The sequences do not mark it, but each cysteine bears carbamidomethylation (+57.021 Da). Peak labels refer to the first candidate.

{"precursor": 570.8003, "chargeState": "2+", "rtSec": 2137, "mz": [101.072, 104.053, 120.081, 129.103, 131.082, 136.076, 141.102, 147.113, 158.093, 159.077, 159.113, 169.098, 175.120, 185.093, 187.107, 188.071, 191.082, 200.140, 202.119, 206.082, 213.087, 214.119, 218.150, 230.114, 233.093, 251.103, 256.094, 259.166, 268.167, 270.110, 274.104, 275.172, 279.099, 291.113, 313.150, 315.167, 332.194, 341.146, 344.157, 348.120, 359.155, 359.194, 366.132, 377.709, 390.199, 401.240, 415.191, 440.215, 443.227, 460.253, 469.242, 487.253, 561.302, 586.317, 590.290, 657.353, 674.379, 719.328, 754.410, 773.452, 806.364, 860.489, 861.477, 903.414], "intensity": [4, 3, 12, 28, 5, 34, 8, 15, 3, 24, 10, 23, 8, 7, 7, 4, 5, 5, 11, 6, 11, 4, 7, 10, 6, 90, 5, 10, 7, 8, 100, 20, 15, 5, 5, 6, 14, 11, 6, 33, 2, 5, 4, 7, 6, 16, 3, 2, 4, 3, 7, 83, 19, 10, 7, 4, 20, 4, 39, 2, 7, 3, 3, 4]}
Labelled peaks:
- y_1, 147.113
- y_2, 218.150
- y_3, 275.172
- y_4, 390.199
- y_5, 487.253
- y_6, 586.317
- y_7, 657.353
- y_8, 754.410
- y_8++, 377.709
- b_2, 159.077
- b_3, 274.104
- y_1-H2O, 129.103
- y_2-H2O, 200.140
- y_5-H2O, 469.242
- b_3-H2O, 256.094
- a_2, 131.082
- internal-PAV, 268.167
- internal-PDG, 270.110
- internal-PDGA, 341.146
Plausible peptides: {"TGDIPAVPDGAK": "near certain"}
Theoretical neutral mass: 1139.5823 Da | Share of listed intensity explained: 45% | Cleavages seen: 10 of 11 | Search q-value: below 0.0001 | Protein match: VpsA (A0A191VM26) | Order not shown by the fragments: T1-G2

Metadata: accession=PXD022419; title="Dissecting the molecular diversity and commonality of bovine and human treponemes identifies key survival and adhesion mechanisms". The sample: material: cell pellet. Cleaved with trypsin. The instrument was Q Exactive.